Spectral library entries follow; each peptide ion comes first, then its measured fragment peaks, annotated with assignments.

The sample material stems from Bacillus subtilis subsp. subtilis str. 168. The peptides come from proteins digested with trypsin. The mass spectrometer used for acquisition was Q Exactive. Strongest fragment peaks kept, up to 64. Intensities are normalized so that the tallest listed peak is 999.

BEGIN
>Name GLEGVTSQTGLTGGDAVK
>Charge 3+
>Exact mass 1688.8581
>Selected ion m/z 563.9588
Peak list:
101.071 [73] Q immonium
102.056 [103] E immonium
110.072 [112]
120.081 [74]
129.102 [185] y(1)-H2O
130.087 [100] y(1)-NH3
136.076 [88]
138.092 [65]
143.118 [999] a(2)
147.113 [166] y(1)
157.098 [35] internal-GV
157.134 [31]
159.077 [88] internal-TG
159.091 [32]
171.077 [37] internal-TS-H2O
171.113 [372] b(2)
173.129 [56] internal-VT-CO
175.119 [94]
183.114 [28] internal-VT-H2O
185.091 [29]
186.125 [72]
187.072 [65] internal-EG
189.087 [31] internal-TS
199.107 [107]
199.181 [33]
200.177 [33]
201.124 [67] internal-VT
215.140 [38] internal-LT
216.098 [56] internal-SQ
224.042 [45]
227.103 [283]
240.135 [75] internal-GVT-H2O
243.135 [35] internal-LE
246.181 [56] y(2)
254.150 [145]
258.146 [49] internal-GVT
272.163 [35] a(3)
299.137 [38] internal-TSQ-H2O
301.115 [66] internal-GGDA
304.161 [368]
315.167 [31] y(7)-H2O^2+
317.147 [30] internal-TSQ
317.218 [82] y(3)
324.173 [41] y(7)^2+
340.188 [139]
351.167 [30]
357.179 [38] b(4)
369.177 [42]
400.179 [31]
402.164 [53]
456.246 [37] b(5)
489.265 [46] y(5)
516.244 [205]
546.289 [312] y(6)
552.268 [39]
629.325 [235] y(7)-H2O
647.337 [429] y(7)
758.365 [96]
760.420 [49] y(8)
799.434 [29] y(9)-H2O
817.445 [149] y(9)
855.416 [441]
855.422 [726] b(9)-H2O
918.491 [128] y(10)
END
Est. probability: 99%